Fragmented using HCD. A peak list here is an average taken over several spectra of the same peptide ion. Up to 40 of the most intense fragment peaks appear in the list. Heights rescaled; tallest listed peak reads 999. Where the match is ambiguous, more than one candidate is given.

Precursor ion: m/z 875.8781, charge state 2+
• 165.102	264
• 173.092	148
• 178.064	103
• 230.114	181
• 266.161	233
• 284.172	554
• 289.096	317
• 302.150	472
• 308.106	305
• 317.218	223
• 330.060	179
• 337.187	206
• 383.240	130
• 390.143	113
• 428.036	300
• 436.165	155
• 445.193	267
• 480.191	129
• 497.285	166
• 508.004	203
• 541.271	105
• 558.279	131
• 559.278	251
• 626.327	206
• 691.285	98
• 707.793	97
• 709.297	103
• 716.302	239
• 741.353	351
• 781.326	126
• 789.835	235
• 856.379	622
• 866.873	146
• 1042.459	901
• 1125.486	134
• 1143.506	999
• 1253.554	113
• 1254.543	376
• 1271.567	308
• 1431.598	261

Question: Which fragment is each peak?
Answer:
284.17,y2 +HK
383.24,y3 +V
497.29,y4 +N
626.33,y5 +E
741.35,y6 +D
856.38,y7 +D
1042.46,y8 +W
1143.51,y9 +T
1271.57,y10 +Q
1431.60,y11 +C[+57.0215]
716.30,y11++
789.84,y12++ +F
173.09,b2 +AT
480.19,b4 +FC[+57.0215]
709.30,b6 +QT
266.16,y2-H2O
1125.49,y9-H2O
1253.55,y10-H2O
1254.54,y10-NH3
707.79,y11-NH3++
781.33,y12-NH3++
302.15,b3-H2O
691.29,b6-H2O
866.87,p-H2O++
230.11,internal QT
289.10,internal C[+57.0215]Q
308.11,internal FC[+57.0215]
390.14,internal C[+57.0215]QT
436.17,internal FC[+57.0215]Q

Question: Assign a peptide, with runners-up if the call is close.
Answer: ATFC[+57.0215]QTWDDENVHK
Chance of being right: 0.99

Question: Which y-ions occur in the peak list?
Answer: y2, y3, y4, y5, y6, y7, y8, y9, y10, y11 and y12.